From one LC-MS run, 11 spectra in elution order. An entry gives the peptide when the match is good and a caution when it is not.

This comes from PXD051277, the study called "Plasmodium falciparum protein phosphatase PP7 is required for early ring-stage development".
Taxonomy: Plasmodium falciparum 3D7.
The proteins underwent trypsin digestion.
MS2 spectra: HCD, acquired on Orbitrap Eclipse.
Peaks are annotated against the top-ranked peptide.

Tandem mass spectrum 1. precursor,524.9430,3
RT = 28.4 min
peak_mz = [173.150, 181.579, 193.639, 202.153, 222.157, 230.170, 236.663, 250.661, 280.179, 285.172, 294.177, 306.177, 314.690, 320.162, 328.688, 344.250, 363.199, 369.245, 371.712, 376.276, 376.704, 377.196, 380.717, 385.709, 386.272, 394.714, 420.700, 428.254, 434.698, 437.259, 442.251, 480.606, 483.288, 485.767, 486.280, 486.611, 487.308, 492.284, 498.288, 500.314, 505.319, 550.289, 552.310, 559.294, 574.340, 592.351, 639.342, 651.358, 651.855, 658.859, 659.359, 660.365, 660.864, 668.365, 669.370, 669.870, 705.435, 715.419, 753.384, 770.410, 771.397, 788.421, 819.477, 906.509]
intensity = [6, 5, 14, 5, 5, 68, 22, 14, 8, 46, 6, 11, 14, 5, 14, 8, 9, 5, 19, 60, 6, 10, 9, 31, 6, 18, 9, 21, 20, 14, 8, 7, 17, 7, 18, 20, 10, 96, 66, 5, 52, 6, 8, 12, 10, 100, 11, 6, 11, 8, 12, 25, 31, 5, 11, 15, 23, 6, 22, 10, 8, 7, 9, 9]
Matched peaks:
- y1 +K[+229.1629], 376.276
- y2 +E, 505.319
- y3 +S, 592.351
- y4 +L, 705.435
- y5 +N, 819.477
- y6 +S, 906.509
- b1 +[+229.1629]-R, 386.272
- b1^2, 193.639
- b2 +N, 500.314
- b2^2, 250.661
- b5^2 +S[+79.9663]SN, 434.698
- y2-18, 487.308
- y3-18, 574.340
- b2-17, 483.288
- b3-98^2, 285.172
- b4-98^2, 328.688
- b5-98, 770.410
- b5-98^2, 385.709
- b6-98^2, 442.251
- b7-98^2, 485.767
- b8-98^2, 550.289
- precursor-98^3, 492.284
- whole tag, 230.170
Proposed peptide: [+229.1629]-RNS[+79.9663]SNLSEK[+229.1629]
Probability: 0.90
Not ruled out: [+229.1629]-RNSS[+79.9663]NLSEK[+229.1629] [0.05]
These differ only in where the modification sits.
Mass error: -0.2 ppm | Backbone bonds with an ion: 8 of 8 | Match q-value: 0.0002 | Source protein: Uncharacterized protein (PF3D7_1239800, Q8I525) | Order not fixed by the main ion series: none

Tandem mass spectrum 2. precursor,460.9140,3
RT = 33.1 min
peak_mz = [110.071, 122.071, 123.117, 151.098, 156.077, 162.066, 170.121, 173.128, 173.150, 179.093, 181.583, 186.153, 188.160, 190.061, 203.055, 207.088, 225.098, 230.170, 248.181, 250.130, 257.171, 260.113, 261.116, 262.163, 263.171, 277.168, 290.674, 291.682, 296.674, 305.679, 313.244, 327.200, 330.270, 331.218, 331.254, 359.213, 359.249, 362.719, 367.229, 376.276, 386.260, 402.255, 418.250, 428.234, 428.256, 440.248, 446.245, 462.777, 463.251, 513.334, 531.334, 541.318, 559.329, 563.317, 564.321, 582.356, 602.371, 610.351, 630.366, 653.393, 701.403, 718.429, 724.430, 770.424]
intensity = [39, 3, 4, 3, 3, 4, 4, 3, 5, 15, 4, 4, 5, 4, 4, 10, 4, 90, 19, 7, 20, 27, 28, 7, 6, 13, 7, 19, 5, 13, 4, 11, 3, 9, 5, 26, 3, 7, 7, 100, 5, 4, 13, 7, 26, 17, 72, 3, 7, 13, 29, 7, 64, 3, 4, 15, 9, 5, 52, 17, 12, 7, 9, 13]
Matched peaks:
- y1 +K[+229.1629], 376.276
- y2 +H, 513.334
- y2^2, 257.171
- b1 +[+229.1629]-E, 359.213
- b2 +S, 446.245
- b3 +L, 559.329
- b4 +A, 630.366
- b5 +A, 701.403
- y1-17, 359.249
- y3-98, 582.356
- y3-98^2, 291.682
- y4-98, 653.393
- y4-98^2, 327.200
- y5-98, 724.430
- y5-98^2, 362.719
- y7-98^2, 462.777
- b2-18, 428.234
- b3-18, 541.318
- b6-98, 770.424
- a1, 331.218
- a2, 418.250
- a3, 531.334
- a4, 602.371
- precursor-98^3, 428.256
- immonium H, 110.071
- whole tag, 230.170
Proposed peptide: [+229.1629]-ESLAAS[+79.9663]HK[+229.1629]
Probability: 0.99
Not ruled out: none close
Mass error: -1.0 ppm | Backbone bonds with an ion: 7 of 7 | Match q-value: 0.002 | Source protein: Heat shock protein 86 family protein (PF3D7_0708500, Q8IC04) | Order not fixed by the main ion series: none

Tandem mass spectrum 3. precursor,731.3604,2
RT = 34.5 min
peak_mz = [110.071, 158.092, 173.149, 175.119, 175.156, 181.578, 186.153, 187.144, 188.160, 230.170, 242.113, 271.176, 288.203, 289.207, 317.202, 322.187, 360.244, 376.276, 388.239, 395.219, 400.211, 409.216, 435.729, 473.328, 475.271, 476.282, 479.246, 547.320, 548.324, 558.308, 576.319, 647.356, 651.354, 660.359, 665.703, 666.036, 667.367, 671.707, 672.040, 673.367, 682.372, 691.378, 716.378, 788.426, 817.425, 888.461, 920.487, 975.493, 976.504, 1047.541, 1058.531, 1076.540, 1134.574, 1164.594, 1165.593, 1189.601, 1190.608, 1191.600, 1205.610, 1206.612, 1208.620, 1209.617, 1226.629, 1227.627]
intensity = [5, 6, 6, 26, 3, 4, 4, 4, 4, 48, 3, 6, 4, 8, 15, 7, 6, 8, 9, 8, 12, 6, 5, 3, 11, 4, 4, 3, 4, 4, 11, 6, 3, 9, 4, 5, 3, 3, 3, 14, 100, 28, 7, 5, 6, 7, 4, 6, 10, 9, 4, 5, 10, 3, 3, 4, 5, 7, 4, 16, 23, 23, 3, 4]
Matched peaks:
- y1 +R, 175.119
- y2 +L, 288.203
- y4 +ST, 476.282
- y5 +A, 547.320
- b1 +[+229.1629]-S, 317.202
- b2 +A, 388.239
- b3 +S, 475.271
- b4 +T, 576.319
- b5 +A, 647.356
- y1-17, 158.092
- y2-17, 271.176
- y8-98, 788.426
- y10-98, 976.504
- y11-98, 1047.541
- b4-18, 558.308
- b6-98, 716.378
- b7-98, 817.425
- b8-98, 888.461
- b9-98, 975.493
- b10-98, 1076.540
- a1, 289.207
- a2, 360.244
- a4, 548.324
- precursor-98^2, 682.372
- whole tag, 230.170
Proposed peptide: [+229.1629]-SASTAS[+79.9663]TASTLR
Probability: 0.80
Not ruled out: [+229.1629]-SASTAST[+79.9663]ASTLR [0.15]
These differ only in where the modification sits.
Source protein: Plasmodium RESA N-terminal domain-containing protein (PF3D7_0401800, Q8I207)

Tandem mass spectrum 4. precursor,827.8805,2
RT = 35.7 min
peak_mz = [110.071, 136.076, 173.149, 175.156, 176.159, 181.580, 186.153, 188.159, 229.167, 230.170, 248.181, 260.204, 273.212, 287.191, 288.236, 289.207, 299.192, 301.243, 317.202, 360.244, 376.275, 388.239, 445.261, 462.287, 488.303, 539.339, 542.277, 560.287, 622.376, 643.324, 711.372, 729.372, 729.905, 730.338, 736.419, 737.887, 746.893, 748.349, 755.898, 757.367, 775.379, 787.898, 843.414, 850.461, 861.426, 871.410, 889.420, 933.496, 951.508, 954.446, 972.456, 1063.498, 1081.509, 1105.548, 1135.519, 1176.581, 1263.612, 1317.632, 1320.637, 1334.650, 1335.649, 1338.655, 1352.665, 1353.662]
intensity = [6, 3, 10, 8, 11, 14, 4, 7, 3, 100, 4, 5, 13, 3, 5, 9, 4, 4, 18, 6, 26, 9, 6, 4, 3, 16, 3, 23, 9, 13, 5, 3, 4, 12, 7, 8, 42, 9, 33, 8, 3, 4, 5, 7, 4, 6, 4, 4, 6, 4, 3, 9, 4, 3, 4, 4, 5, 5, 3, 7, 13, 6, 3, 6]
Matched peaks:
- y1 +K[+229.1629], 376.275
- y2 +Y, 539.339
- b1 +[+229.1629]-S, 317.202
- b2 +A, 388.239
- b3 +G, 445.261
- b4 +D, 560.287
- y3-64, 622.376
- y4-64, 736.419
- y5-64, 850.461
- b4-18, 542.277
- b5-98, 643.324
- b6-98, 757.367
- b7-98, 871.410
- a1, 289.207
- a2, 360.244
- immonium Y, 136.076
- whole tag, 230.170
Proposed peptide: [+229.1629]-SAGDT[+79.9663]NNM[+15.9949]YK[+229.1629]
Probability: 0.90
Not ruled out: [+229.1629]-SAGDTNNM[+15.9949]Y[+79.9663]K[+229.1629] [0.05]
These differ only in where the modification sits.
Mass error: -0.7 ppm | Backbone bonds with an ion: 6 of 9 | Source protein: V-type proton ATPase subunit a, putative (PF3D7_0806800, Q8IAQ8) | Order not fixed by the main ion series: T5-M8

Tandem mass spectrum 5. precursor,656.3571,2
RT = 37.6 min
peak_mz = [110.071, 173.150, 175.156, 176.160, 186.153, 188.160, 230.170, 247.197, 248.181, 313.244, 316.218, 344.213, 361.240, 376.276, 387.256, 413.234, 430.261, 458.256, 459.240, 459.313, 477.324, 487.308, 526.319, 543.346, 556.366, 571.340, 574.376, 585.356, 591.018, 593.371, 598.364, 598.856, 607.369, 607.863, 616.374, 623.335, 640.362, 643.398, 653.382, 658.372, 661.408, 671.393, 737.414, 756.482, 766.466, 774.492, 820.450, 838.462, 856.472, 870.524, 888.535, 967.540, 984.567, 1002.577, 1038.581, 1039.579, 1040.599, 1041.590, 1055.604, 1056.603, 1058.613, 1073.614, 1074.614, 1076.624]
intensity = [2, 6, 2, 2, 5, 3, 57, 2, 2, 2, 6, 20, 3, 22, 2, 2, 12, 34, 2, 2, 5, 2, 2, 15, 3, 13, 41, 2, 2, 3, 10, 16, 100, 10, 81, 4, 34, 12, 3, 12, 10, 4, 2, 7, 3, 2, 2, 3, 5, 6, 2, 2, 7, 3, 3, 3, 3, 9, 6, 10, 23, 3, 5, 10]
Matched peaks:
- y1 +K[+229.1629], 376.276
- y2 +T, 477.324
- y3 +P, 574.376
- b1 +[+229.1629]-N, 344.213
- b2 +N, 458.256
- b3 +I, 571.340
- y2-18, 459.313
- y3-18, 556.366
- y4-98, 643.398
- y5-98, 756.482
- y6-98, 870.524
- b4-98, 640.362
- b5-98, 737.414
- b6-98, 838.462
- a1, 316.218
- a2, 430.261
- a3, 543.346
- precursor-98^2, 607.369
- whole tag, 230.170
Proposed peptide: [+229.1629]-NNIS[+79.9663]PTK[+229.1629]
Probability: 0.99
Not ruled out: none close
Mass error: -0.4 ppm | Backbone bonds with an ion: 6 of 6 | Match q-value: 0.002 | Source protein: DUF726-domain-containing protein (PF3D7_1205900, Q8I5Y6) | Order not fixed by the main ion series: none

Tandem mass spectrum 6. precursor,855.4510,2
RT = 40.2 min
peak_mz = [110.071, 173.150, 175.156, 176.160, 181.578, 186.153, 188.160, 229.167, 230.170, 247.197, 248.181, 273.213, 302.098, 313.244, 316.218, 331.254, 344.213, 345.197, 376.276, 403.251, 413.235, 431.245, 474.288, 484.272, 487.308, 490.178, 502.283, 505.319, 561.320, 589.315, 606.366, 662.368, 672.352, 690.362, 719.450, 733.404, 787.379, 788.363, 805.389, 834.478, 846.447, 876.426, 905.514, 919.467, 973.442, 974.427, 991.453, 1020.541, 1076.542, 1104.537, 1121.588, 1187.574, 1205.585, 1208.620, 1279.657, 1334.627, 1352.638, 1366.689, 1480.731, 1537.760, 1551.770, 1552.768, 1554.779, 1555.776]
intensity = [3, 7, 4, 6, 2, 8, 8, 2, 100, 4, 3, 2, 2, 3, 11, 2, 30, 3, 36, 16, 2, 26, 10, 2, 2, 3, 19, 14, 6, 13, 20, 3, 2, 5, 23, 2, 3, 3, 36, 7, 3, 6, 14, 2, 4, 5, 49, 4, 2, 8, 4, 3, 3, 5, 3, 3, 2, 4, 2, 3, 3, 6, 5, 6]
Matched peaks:
- y1 +K[+229.1629], 376.276
- y2 +E, 505.319
- y3 +T, 606.366
- y4 +I, 719.450
- y5 +D, 834.478
- y6 +A, 905.514
- y7 +D, 1020.541
- y8 +T, 1121.588
- y9 +S, 1208.620
- y10 +A, 1279.657
- y11 +S, 1366.689
- b1 +[+229.1629]-N, 344.213
- b2 +S, 431.245
- b3 +A, 502.283
- b4 +S, 589.315
- b5 +T, 690.362
- b6 +D, 805.389
- b7 +A, 876.426
- b8 +D, 991.453
- b9 +I, 1104.537
- b10 +T, 1205.585
- b11 +E, 1334.627
- y2-18, 487.308
- b2-18, 413.235
- b3-18, 484.272
- b5-18, 672.352
- b6-18, 787.379
- b6-17, 788.363
- b8-18, 973.442
- b8-17, 974.427
- b10-18, 1187.574
- a1, 316.218
- a2, 403.251
- a3, 474.288
- a4, 561.320
- a5, 662.368
- a9, 1076.542
- precursor-18^2, 846.447
- int(DAD), 302.098
- whole tag, 230.170
Proposed peptide: [+229.1629]-NSASTDADITEK[+229.1629]
Probability: 0.99
Not ruled out: none close
Mass error: -0.6 ppm | Backbone bonds with an ion: 11 of 11 | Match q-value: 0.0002 | Source protein: 60S ribosomal protein L3 (PF3D7_1027800, Q8IJC6) | Order not fixed by the main ion series: none

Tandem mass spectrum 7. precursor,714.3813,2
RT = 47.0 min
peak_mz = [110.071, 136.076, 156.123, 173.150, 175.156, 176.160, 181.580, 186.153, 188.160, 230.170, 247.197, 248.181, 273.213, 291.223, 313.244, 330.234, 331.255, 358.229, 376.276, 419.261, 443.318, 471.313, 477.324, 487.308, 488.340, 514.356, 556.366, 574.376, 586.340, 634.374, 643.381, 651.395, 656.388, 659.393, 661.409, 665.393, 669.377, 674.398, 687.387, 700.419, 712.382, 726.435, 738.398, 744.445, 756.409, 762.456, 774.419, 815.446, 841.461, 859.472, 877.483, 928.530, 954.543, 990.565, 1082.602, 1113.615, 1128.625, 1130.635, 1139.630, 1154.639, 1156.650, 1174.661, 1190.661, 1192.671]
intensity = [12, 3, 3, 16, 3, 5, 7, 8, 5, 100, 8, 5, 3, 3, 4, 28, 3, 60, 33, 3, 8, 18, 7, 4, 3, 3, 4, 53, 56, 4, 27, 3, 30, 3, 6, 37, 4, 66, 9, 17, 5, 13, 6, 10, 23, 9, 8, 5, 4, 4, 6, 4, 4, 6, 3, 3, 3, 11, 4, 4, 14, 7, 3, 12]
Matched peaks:
- y1 +K[+229.1629], 376.276
- y2 +T, 477.324
- y3 +P, 574.376
- b1 +[+229.1629]-Q, 358.229
- b2 +I, 471.313
- b3 +D, 586.340
- b4 +T, 687.387
- y3-18, 556.366
- y5-98, 744.445
- y6-98, 859.472
- b4-18, 669.377
- b5-98, 756.409
- a1, 330.234
- a2, 443.318
- a4, 659.393
- precursor-98^2, 665.393
- whole tag, 230.170
Proposed peptide: [+229.1629]-QIDTS[+79.9663]PTK[+229.1629]
Probability: 0.80
Not ruled out: [+229.1629]-QIDT[+79.9663]SPTK[+229.1629] [0.15]
These differ only in where the modification sits.
Source protein: F-box domain-containing protein (PF3D7_0614700, C6KSY8)

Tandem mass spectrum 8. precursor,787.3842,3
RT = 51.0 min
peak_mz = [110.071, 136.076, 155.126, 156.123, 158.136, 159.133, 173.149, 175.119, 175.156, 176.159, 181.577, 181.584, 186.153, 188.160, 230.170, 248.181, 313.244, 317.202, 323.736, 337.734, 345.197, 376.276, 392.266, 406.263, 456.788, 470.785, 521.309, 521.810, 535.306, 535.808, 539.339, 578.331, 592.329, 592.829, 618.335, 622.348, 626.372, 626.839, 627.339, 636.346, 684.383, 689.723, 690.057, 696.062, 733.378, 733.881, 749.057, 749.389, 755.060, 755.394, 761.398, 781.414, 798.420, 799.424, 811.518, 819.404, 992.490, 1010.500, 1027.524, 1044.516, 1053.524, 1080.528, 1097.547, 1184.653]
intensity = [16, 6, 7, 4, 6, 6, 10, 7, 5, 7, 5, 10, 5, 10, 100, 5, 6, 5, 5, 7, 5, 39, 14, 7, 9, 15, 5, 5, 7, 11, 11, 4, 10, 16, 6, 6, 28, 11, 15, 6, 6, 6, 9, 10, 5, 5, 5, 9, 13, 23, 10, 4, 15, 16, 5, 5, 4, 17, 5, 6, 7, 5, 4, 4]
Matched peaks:
- y1 +K[+229.1629], 376.276
- y2 +Y, 539.339
- y3 +S, 626.372
- y5 +GD, 798.420
- y7 +PD, 1010.500
- b1 +[+229.1629]-S, 317.202
- b2^2 +K[+229.1629], 337.734
- b3 +H, 811.518
- b3^2, 406.263
- b4^2 +E, 470.785
- b5^2 +E, 535.306
- b6^2 +N, 592.329
- y7-18, 992.490
- b7-98^2, 626.839
- immonium H, 110.071
- immonium Y, 136.076
- whole tag, 230.170
- b7-98^2 13C, 627.339
Proposed peptide: [+229.1629]-SK[+229.1629]HEENS[+79.9663]PDGDSYK[+229.1629]
Probability: 0.99
Not ruled out: none close
Mass error: +0.3 ppm | Backbone bonds with an ion: 11 of 13 | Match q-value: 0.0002 | Source protein: non-specific serine/threonine protein kinase (PF3D7_1114700, Q8IIL5) | Order not fixed by the main ion series: P8-D9, G10-D11

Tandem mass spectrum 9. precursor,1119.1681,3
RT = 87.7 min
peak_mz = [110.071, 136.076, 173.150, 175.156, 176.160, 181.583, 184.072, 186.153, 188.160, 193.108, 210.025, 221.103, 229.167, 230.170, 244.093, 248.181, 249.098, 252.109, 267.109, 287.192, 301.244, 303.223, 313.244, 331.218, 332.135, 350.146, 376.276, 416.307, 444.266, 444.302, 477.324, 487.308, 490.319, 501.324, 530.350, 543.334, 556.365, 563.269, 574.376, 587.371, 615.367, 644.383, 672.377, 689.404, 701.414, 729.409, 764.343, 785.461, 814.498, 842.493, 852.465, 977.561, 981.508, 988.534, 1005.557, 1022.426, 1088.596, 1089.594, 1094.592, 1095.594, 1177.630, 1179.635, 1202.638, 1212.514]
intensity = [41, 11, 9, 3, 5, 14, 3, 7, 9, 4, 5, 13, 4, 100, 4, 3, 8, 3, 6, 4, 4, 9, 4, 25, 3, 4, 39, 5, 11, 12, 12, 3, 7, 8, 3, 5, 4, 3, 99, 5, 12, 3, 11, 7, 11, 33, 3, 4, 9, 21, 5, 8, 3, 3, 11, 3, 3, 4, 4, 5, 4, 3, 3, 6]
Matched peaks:
- y1 +K[+229.1629], 376.276
- y2 +T, 477.324
- y3 +P, 574.376
- y4 +D, 689.404
- y5 +Y, 852.465
- y6 +E, 981.508
- y7 +L, 1094.592
- b1 +[+229.1629]-T, 331.218
- b2 +L, 444.302
- b3 +G, 501.324
- b4 +N, 615.367
- b5 +N, 729.409
- b6 +L, 842.493
- b7 +Y, 1005.557
- y3-18, 556.365
- y4-17, 672.377
- y8-64, 1177.630
- b7-17, 988.534
- b8-64, 1088.596
- b9-64, 1202.638
- a1, 303.223
- a2, 416.307
- a4, 587.371
- a5, 701.414
- a6, 814.498
- a7, 977.561
- int(NE), 244.093
- int(EH-18), 249.098
- int(EH), 267.109
- immonium H, 110.071
- immonium Y, 136.076
- whole tag, 230.170
- y7 13C, 1095.594
Proposed peptide: [+229.1629]-TLGNNLYM[+15.9949]NNES[+79.9663]GDEHM[+15.9949]LEYDPTK[+229.1629]
Probability: 0.95
Not ruled out: none close
Mass error: -0.1 ppm | Backbone bonds with an ion: 14 of 23 | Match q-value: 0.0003 | Source protein: Uncharacterized protein (PF3D7_1352400, A0A5K1K907) | Order not fixed by the main ion series: M8-M17

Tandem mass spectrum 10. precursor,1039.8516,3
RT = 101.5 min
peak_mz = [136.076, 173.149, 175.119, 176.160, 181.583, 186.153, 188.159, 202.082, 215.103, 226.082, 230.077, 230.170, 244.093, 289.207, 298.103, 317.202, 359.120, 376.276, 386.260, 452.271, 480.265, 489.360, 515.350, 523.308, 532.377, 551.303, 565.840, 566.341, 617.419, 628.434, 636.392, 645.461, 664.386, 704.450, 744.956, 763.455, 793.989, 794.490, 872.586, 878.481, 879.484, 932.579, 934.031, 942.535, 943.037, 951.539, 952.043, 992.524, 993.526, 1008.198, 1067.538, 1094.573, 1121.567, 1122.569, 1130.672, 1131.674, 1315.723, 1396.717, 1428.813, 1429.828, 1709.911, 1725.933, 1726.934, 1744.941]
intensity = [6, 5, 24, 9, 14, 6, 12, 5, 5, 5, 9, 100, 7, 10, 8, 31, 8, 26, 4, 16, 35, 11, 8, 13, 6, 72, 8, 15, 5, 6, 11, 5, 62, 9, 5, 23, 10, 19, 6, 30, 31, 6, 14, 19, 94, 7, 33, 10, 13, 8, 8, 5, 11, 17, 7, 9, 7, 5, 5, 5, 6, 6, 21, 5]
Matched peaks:
- y1 +R, 175.119
- y2 +K[+229.1629], 532.377
- y3 +I, 645.461
- y5 +NI, 872.586
- y7 +EE, 1130.672
- y7^2, 565.840
- b1 +[+229.1629]-S, 317.202
- b2 +Y, 480.265
- b3 +A, 551.303
- b4 +L, 664.386
- b5 +V, 763.455
- b6 +D, 878.481
- b7 +N, 992.524
- b8 +E, 1121.567
- y2-17, 515.350
- y3-17, 628.434
- a1, 289.207
- a2, 452.271
- a3, 523.308
- a4, 636.392
- int(DNE), 359.120
- immonium Y, 136.076
- whole tag, 230.170
- b6 13C, 879.484
- b7 13C, 993.526
- y7 13C, 1131.674
Proposed peptide: [+229.1629]-SYALVDNEVGNS[+79.9663]NISDEENIIK[+229.1629]R
Probability: 0.55
Not ruled out: [+229.1629]-SYALVDNEVGNSNIS[+79.9663]DEENIIK[+229.1629]R [0.45]
These differ only in where the modification sits.
Source protein: RNA-binding protein, putative (PF3D7_0605100, C6KSP9)

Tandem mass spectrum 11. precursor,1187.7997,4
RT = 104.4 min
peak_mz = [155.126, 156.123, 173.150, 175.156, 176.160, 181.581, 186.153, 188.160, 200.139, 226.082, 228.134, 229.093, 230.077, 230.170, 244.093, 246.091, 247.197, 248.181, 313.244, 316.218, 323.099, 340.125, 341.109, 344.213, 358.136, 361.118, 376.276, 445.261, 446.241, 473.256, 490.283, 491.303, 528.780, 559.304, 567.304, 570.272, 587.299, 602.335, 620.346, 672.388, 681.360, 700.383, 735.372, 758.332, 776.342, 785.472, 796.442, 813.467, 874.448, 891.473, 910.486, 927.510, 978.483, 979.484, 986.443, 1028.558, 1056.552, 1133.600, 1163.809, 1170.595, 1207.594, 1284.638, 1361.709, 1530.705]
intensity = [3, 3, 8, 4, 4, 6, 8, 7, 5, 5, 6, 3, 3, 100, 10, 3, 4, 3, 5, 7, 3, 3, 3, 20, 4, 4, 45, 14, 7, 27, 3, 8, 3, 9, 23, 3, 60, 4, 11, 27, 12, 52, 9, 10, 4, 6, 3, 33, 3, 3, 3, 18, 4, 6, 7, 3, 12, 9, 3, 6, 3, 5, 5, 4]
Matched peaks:
- y1 +K[+229.1629], 376.276
- y2 +D, 491.303
- y3 +E, 620.346
- y4 +D, 735.372
- y5 +R, 891.473
- y5^2, 446.241
- y7 +LE, 1133.600
- y7^2, 567.304
- y9 +LD, 1361.709
- y9^2, 681.360
- b1 +[+229.1629]-N, 344.213
- b2 +E, 473.256
- b3 +N, 587.299
- b4 +L, 700.383
- b5 +L, 813.467
- b6 +N, 927.510
- b7 +E, 1056.552
- b8 +N, 1170.595
- b9 +N, 1284.638
- b11 +MD, 1530.705
- y3-18, 602.335
- y5-17, 874.448
- b3-17, 570.272
- b5-17, 796.442
- b6-17, 910.486
- a1, 316.218
- a2, 445.261
- a3, 559.304
- a4, 672.388
- a5, 785.472
- a7, 1028.558
- int(NL-28), 200.139
- int(EN-18), 226.082
- int(NL), 228.134
- int(NN), 229.093
- int(DN), 230.077
- int(EN), 244.093
- int(NM), 246.091
- int(NEN-18), 340.125
- int(NEN), 358.136
- int(NMD), 361.118
- whole tag, 230.170
Proposed peptide: [+229.1629]-NENLLNENNMDNINMQEK[+229.1629]S[+79.9663]ETEEDLDLERDEDK[+229.1629]
Probability: 0.60
Not ruled out: [+229.1629]-NENLLNENNMDNINMQEK[+229.1629]SET[+79.9663]EEDLDLERDEDK[+229.1629] [0.35]
These differ only in where the modification sits.
Source protein: protein-serine/threonine phosphatase (PF3D7_1138500, Q8IHY0)